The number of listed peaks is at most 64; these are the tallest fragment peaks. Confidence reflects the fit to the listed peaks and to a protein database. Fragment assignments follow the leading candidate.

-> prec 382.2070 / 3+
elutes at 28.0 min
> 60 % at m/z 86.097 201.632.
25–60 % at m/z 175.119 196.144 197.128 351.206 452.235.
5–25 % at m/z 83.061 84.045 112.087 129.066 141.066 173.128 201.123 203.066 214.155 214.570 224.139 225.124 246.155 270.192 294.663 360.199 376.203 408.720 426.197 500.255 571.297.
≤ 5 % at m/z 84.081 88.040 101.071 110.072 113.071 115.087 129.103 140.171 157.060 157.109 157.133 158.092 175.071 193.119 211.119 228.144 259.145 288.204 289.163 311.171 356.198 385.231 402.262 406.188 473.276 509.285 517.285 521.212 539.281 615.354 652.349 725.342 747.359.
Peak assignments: 201.632 (y3(2+)); 86.097 (L/I immonium); 351.206 (y6(2+)); 452.235 (y8(2+)); 175.119 (y1); 294.663 (y5(2+)); 426.197 (b4-H2O); 571.297 (y5-NH3); 201.123 (int. LS); 84.045 (Q-NH3 immonium); 408.720 (y7(2+)); 376.203 (parent-H2O(3+)); 214.155 (a2); 203.066 (int. SD); 112.087 (R-NH3 immonium); 173.128 (int. LS-CO); 500.255 (y4-NH3); 224.139 (b2-H2O); 225.124 (b2-NH3); 259.145 (y4(2+)); 385.231 (y3-NH3); 539.281 (b5-H2O); 101.071 (a1); 158.092 (y1-NH3); 88.040 (D immonium); 157.109 (y1-H2O); 175.071 (int. SD-CO); 725.342 (b7-H2O); 311.171 (b3-H2O); 193.119 (y3-NH3(2+)); 228.144 (int. AR); 517.285 (y4)
Best match: QLSDIADARR
Match probability: 99%
Formula: C46H81N17O17; Calculated mass: 1143.5996 Da; Precursor mass error: -0.4 ppm; Share of listed intensity explained: 73%; Backbone bonds with an ion: 7 of 9; Observed mass: 1143.599 Da

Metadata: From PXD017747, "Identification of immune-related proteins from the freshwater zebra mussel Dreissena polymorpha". Sample: Dreissena polymorpha. Protein digestion was performed with trypsin. Measured on Q Exactive HF.